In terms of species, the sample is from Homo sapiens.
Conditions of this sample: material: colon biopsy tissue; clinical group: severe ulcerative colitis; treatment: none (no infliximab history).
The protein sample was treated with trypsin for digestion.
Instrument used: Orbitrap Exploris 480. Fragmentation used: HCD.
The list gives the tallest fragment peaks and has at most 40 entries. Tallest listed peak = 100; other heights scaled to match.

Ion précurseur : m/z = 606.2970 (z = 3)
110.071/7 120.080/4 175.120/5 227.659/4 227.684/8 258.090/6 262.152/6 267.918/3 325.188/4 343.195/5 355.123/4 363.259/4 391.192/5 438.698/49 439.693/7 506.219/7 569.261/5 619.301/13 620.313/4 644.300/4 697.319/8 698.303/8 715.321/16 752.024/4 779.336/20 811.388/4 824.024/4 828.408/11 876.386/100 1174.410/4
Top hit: ENEITGALLPC[Carbamidomethyl]LDESR
Certainty: 99%
Close rivals: none found
Molecular formula: C75H125N21O29S
Explained intensity: 83%
Bonds covered: 10 of 15
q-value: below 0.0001
Protein: Deoxynucleoside triphosphate triphosphohydrolase SAMHD1 (SAMHD1, Q9Y3Z3)
Position in protein: 70-85
Neutral mass: 1815.869 Da
Order taken from the database: E1-G6
Assigned peaks: 175.120 is y1; 258.090 is int. PC[Carbamidomethyl]; 262.152 is y2; 343.195 is int. ITGA; 355.123 is b3-H2O; 391.192 is y3; 438.698 is y7²⁺; 506.219 is y4; 569.261 is b5-H2O; 619.301 is y5; 644.300 is b6; 697.319 is b7-H2O; 698.303 is b7-NH3; 715.321 is b7; 779.336 is y6; 811.388 is b8-NH3; 828.408 is b8; 876.386 is y7